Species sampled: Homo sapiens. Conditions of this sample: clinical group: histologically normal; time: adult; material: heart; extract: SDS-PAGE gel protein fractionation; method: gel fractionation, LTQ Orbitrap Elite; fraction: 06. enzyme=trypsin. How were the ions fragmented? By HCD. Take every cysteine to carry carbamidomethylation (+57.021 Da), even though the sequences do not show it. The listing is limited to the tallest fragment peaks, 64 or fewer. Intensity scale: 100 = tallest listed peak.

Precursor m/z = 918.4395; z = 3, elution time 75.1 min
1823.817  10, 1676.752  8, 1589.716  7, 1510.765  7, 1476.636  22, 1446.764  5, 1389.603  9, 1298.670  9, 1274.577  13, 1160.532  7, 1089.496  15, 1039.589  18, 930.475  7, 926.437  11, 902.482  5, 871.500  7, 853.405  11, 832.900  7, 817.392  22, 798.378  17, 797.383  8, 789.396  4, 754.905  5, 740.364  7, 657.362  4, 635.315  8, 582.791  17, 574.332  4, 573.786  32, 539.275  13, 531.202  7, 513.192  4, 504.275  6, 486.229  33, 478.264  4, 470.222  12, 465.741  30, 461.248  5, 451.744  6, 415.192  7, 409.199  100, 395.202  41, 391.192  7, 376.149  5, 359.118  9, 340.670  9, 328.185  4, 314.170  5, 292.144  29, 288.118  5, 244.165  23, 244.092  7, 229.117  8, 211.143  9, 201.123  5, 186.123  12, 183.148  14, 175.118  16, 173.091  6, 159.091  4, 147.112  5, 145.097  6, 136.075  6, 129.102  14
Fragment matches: 175.118 [y1], 391.192 [y3], 504.275 [y4], 635.315 [y5], 798.378 [y6], 926.437 [y7], 1089.496 [y8], 1160.532 [y9], 1274.577 [y10], 1389.603 [y11], 1476.636 [y12], 1589.716 [y13], 1676.752 [y14], 1823.817 [y15], 415.192 [b3], 486.229 [b4], 292.144 [b5^2], 340.670 [b6^2], 817.392 [b7], 409.199 [b7^2], 930.475 [b8], 465.741 [b8^2], 539.275 [b9^2], 582.791 [b10^2], 740.364 [b13^2], 797.383 [b14^2], 832.900 [b15^2], 573.786 [b10-18^2], 789.396 [a7], 902.482 [a8], 201.123 [internal SI], 288.118 [internal SEA], 136.075 [Y immonium]
Top hit: (ac)-RSEAPPHIFSISDNAYQYMLTDR [0.99]
Mods: acetylation on the N-terminus | Monoisotopic mass: 2752.2915 Da | Precursor error: +1.9 ppm | Backbone bonds with an ion: 19 of 22 | Order not fixed by the main ion series: R1-E3, T21-D22